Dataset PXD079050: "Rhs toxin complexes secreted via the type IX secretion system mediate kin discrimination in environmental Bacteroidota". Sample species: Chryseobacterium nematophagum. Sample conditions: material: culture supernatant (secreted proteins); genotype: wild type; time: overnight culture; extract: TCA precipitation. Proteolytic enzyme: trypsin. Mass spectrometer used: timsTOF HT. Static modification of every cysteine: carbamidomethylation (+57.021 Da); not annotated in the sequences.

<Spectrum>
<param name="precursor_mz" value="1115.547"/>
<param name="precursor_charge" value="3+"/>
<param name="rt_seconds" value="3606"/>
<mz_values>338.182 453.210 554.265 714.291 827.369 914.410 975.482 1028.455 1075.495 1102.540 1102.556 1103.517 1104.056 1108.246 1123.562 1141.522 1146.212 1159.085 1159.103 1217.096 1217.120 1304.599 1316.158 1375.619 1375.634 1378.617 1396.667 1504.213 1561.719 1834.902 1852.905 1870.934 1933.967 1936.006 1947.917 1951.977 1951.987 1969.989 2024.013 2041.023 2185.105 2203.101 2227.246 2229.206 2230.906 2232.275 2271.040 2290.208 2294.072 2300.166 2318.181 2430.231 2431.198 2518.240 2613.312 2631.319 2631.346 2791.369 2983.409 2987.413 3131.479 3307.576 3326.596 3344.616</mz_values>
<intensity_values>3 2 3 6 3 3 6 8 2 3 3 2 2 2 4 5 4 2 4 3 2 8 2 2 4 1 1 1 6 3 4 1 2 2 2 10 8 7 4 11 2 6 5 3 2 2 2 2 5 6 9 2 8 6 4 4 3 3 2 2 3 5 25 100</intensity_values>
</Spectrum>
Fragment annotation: 338.182 is y_2 | 453.210 is y_3 | 554.265 is y_4 | 714.291 is y_5 | 827.369 is y_6 | 914.410 is y_7 | 1028.455 is y_8 | 1141.522 is y_9 | 1304.599 is y_10 | 1375.634 is y_11 | 1561.719 is y_13 | 1947.917 is y_17 | 2983.409 is y_27 | 1870.934 is b_18 | 1969.989 is b_19 | 2041.023 is b_20 | 1102.540 is b_21++ | 1159.085 is b_22++ | 2431.198 is b_23 | 2518.240 is b_24 | 2631.319 is b_25 | 1316.158 is b_25++ | 2791.369 is b_26 | 1504.213 is b_28++ | 1852.905 is b_18-H2O | 1951.977 is b_19-H2O | 2024.013 is b_20-NH3 | 2300.166 is b_22-NH3 | 2613.312 is b_25-H2O | 3344.616 is parent
Match: LTFN[Deamidated]GDLAHLINSPSTTSVAYLNSLCTDYR, probability 45% or LTFNGDLAHLIN[Deamidated]SPSTTSVAYLNSLCTDYR, probability 30%
Observed mass: 3343.619 Da